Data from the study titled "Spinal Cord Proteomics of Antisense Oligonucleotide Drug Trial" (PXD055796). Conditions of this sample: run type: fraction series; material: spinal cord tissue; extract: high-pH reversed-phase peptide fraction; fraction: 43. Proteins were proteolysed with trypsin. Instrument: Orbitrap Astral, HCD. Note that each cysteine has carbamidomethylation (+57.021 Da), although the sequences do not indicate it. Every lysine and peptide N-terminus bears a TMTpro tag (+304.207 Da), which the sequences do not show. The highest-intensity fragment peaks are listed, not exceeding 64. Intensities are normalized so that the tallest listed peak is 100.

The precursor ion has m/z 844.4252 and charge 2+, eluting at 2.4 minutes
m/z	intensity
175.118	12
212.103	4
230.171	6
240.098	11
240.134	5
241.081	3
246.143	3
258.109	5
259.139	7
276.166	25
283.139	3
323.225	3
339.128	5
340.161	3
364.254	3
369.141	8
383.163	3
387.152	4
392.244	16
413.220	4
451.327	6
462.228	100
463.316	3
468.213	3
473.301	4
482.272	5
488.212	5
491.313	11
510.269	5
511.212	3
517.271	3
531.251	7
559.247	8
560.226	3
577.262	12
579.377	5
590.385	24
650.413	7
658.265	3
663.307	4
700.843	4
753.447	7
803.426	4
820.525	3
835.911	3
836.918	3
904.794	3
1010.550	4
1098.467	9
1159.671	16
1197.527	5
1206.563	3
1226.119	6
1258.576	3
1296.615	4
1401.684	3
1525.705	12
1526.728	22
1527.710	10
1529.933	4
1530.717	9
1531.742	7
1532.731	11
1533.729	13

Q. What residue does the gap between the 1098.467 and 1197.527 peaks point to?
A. Gap of 99.060 observed, consistent with residue mass 99.068 for valine (V).

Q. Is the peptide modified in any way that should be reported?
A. Yes. Modification entry: deamidation on N8.

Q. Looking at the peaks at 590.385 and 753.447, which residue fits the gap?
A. gap=163.062; residue=tyrosine (Y); residue mass=163.063

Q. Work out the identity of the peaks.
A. 175.118 -> y1; 240.098 -> int(QE-H2O); 258.109 -> int(QE); 259.139 -> y2-NH3; 276.166 -> y2; 364.254 -> a1; 392.244 -> b1; 462.228 -> y4; 463.316 -> a2; 468.213 -> y8(2+); 473.301 -> b2-H2O; 491.313 -> b2; 559.247 -> y5-H2O; 560.226 -> y5-NH3; 577.262 -> y5; 590.385 -> b3; 753.447 -> b4; 835.911 -> p-NH3(2+); 1010.550 -> b6; 1098.467 -> y9; 1197.527 -> y10; 1296.615 -> y11

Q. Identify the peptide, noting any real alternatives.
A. SVVYQETN[Deamidated]GETR
Probability: 0.99
Not ruled out: n/a